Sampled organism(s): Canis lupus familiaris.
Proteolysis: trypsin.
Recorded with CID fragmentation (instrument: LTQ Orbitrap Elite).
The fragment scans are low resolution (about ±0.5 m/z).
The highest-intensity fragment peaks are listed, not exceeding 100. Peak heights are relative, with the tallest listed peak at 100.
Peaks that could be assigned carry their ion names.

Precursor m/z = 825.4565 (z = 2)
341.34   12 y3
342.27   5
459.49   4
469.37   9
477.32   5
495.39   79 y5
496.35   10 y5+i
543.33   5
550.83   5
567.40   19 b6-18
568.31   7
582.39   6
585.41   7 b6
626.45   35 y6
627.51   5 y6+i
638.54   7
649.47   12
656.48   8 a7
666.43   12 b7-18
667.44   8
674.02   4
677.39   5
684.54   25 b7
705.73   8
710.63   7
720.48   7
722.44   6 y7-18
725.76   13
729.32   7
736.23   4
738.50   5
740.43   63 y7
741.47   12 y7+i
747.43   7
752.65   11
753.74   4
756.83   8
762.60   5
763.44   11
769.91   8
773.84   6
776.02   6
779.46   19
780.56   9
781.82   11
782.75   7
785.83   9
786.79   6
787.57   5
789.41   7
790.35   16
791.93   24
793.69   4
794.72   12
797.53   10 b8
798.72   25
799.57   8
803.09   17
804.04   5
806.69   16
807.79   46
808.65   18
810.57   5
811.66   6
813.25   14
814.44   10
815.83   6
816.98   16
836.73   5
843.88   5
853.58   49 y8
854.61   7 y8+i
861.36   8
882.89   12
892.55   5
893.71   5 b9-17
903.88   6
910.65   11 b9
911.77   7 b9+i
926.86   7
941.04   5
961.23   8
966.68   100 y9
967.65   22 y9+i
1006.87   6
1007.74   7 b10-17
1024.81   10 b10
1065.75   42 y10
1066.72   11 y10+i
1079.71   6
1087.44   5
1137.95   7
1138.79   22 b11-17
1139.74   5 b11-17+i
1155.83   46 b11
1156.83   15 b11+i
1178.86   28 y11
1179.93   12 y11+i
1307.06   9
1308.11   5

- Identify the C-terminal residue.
  That is lysine (K).

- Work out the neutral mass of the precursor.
  1648.898 Da, where the mass equals 2 times (m/z − 1.00728).

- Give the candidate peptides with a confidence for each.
    SQGAQLVLLNMPGPPK	firm

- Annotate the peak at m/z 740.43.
  The annotation at m/z 740.43 is y7, which stands for the last 7 residues (NMPGPPK), charge 1+.

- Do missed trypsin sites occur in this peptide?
  Count: 0.